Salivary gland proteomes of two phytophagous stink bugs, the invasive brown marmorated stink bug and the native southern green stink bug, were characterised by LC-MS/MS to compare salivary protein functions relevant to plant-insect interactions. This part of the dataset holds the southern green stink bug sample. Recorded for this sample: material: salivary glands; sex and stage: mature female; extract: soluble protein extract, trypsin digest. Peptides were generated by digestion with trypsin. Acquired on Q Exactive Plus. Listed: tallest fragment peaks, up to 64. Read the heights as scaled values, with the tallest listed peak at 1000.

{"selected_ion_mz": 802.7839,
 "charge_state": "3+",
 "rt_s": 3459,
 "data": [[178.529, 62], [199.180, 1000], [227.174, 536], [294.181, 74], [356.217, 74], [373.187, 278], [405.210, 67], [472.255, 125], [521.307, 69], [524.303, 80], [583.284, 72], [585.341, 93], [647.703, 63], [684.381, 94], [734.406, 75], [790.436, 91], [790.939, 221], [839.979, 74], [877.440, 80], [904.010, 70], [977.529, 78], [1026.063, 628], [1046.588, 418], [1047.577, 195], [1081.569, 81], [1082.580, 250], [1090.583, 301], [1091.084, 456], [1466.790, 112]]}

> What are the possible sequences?
LIEPFQVLYEKPSEIVVQFK
Estimated confidence: confident
Could also be: none in contention

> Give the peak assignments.
y_2 (294.181); y_4 (521.307); y_9 (1046.588); y_12 (1466.790); y_13(2+) (790.436); y_14(2+) (839.979); y_15(2+) (904.010); y_16(2+) (977.529); y_17(2+) (1026.063); y_17(3+) (684.381); y_18(2+) (1090.583); b_2 (227.174); b_3 (356.217); y_3-NH3 (405.210); y_18-H2O(2+) (1081.569); a_2 (199.180); PFQ internal (373.187); PFQV internal (472.255); PFQVL internal (585.341); y_18(2+) isotope (1091.084)